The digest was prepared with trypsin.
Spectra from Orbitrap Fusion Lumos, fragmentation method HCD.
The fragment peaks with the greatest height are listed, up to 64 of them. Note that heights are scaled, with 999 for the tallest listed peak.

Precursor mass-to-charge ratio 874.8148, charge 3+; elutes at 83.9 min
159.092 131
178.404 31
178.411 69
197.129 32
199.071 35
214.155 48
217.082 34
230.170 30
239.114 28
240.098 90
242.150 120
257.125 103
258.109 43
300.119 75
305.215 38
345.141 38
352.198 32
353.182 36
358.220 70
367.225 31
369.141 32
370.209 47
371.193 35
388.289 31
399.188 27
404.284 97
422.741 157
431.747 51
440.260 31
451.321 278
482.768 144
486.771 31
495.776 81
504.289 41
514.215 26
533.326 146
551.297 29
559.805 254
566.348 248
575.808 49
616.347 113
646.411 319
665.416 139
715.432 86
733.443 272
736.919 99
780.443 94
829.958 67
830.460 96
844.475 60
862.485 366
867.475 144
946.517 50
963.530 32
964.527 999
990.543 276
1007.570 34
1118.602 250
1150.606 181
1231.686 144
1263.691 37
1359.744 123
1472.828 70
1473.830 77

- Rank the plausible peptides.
  1. (tmtpro)-VELSEQQLQLWPSDVDK(tmtpro): 0.99

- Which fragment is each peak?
  451.321	y1
566.348	y2
665.416	y3
780.443	y4
867.475	y5
964.527	y6
482.768	y6++
1150.606	y7
575.808	y7++
1263.691	y8
404.284	b1
533.326	b2
646.411	b3
733.443	b4
862.485	b5
990.543	b6
1118.602	b7
1231.686	b8
1359.744	b9
1472.828	b10
946.517	y6-H2O
715.432	b4-H2O
844.475	b5-H2O
199.071	internal-SE-H2O
214.155	internal-QL-CO
217.082	internal-SE
240.098	internal-EQ-H2O
242.150	internal-QL
257.125	internal-QQ
258.109	internal-EQ
300.119	internal-PSD
345.141	internal-SEQ
370.209	internal-QQL
399.188	internal-PSDV
514.215	internal-PSDVD
159.092	W immonium
305.215	intact tag
1473.830	b10 13C

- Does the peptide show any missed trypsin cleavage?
  None.

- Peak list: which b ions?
  b1, b2, b3, b4, b5, b6, b7, b8, b9 and b10.

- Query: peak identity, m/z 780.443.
  You are looking at y4 at m/z 780.443, which corresponds to the last 4 residues (DVDK), charge 1+.